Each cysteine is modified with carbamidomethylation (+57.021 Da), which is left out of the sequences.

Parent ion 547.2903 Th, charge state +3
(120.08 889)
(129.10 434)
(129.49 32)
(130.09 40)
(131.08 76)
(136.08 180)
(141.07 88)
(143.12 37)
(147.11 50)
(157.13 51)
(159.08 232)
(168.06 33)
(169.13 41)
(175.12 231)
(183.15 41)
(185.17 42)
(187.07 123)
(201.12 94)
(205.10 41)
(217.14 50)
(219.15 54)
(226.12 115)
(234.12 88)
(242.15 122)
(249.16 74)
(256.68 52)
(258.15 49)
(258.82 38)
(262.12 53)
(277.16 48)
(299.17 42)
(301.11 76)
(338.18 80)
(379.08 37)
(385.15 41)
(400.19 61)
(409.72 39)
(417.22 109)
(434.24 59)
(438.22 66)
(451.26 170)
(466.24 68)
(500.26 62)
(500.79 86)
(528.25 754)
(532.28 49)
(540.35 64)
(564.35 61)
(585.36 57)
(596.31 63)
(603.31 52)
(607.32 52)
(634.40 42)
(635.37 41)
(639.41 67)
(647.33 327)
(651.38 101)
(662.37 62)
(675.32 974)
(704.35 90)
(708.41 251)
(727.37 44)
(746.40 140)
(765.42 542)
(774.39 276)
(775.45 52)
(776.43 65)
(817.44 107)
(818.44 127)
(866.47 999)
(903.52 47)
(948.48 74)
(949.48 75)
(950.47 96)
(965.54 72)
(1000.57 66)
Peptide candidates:
#1 RADGQFVTGGSILYR, probability 99%
PTMs: none
Elemental formula: C72H114N22O22
Calculated mass: 1638.8478 Da
Mass error: +0.8 ppm
Order taken from the database: R1-G4
Annotated peaks:
| m/z | ion |
|---|---|
| 175.12 | y1 +R |
| 338.18 | y2 +Y |
| 451.26 | y3 +L |
| 564.35 | y4 +I |
| 651.38 | y5 +S |
| 708.41 | y6 +G |
| 765.42 | y7 +G |
| 866.47 | y8 +T |
| 965.54 | y9 +V |
| 400.19 | b4 |
| 528.25 | b5 +Q |
| 675.32 | b6 +F |
| 774.39 | b7 +V |
| 438.22 | b8^2 +T |
| 434.24 | y3-NH3 |
| 500.26 | a5 |
| 647.33 | a6 |
| 746.40 | a7 |
| 131.08 | TG-CO internal |
| 141.07 | TG-H2O internal |
| 159.08 | TG internal |
| 201.12 | VT internal |
| 249.16 | LY-CO internal |
| 258.15 | VTG internal |
| 277.16 | LY internal |
| 120.08 | immonium F |
| 136.08 | immonium Y |
Probably co-isolated: GENFGALMITHYQR [z=3] - b2 187.07, b3 301.11, y3 466.24, y5 704.35, y7 948.48

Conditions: The analysed material came from Staphylococcus aureus. The study examines how the atypical small RNA RsaC of Staphylococcus aureus controls the oxidative stress response, manganese import and nutritional immunity. Label-free proteomics compared cytoplasmic proteins of tested strains grown for 6 h in BHI or in manganese-depleted (chelex-treated) BHI with or without added MnCl2. Experimental condition: material: cytoplasmic proteins; method: label-free nanoLC-MS/MS. Digestion of the proteins employed trypsin.